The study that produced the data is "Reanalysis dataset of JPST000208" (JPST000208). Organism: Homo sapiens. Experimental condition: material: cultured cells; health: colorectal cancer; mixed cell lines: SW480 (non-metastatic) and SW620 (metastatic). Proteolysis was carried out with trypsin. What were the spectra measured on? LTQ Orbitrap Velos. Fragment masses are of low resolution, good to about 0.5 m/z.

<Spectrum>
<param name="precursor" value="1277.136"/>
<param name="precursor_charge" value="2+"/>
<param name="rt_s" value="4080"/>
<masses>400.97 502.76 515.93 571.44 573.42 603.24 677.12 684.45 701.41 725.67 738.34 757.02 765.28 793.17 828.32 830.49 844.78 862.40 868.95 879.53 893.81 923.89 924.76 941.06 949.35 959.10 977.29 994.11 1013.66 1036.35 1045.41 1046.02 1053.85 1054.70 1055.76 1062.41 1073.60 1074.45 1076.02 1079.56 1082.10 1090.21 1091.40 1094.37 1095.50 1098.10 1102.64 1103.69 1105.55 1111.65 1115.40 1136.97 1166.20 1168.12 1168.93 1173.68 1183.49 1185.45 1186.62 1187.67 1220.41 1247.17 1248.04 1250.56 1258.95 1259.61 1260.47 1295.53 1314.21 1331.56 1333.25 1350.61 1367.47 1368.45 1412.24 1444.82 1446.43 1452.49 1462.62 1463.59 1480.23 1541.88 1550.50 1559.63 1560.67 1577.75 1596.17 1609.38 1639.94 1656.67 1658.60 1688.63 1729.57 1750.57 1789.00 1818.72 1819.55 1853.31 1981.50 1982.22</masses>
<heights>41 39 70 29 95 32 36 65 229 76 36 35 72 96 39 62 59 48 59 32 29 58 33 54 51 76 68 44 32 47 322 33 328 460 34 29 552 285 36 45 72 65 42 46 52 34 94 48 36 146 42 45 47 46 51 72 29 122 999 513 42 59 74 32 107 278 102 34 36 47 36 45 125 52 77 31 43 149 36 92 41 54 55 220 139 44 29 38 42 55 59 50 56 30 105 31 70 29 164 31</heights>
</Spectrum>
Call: ALFDFNGNDEEDLPFKKGDILR, 0.99
Modifications: none | Chemical formula: C115H173N29O37 | Matched intensity: 50% | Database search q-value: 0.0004 | Protein's organism: Homo sapiens | Residues the ladder does not order: A1-L2, F5-G7, D9-D12, F15-K16, G18-R22
Explained peaks:
573.42 → y5
684.45 → y6-NH3
701.41 → y6
765.28 → b7
862.40 → b8-NH3
879.53 → b8
977.29 → b9-NH3
1053.85 → y18++
1073.60 → y9
1074.45 → y9 isotope
1095.50 → a10
1102.64 → y19-H2O++
1105.55 → b10-H2O
1111.65 → y19++
1185.45 → y20++
1186.62 → y10
1187.67 → y10 isotope
1350.61 → b12-NH3
1367.47 → b12
1368.45 → b12 isotope
1452.49 → a13
1462.62 → b13-H2O
1463.59 → b13-NH3
1541.88 → y13-H2O
1559.63 → b14-H2O or y13
1577.75 → b14
1789.00 → y15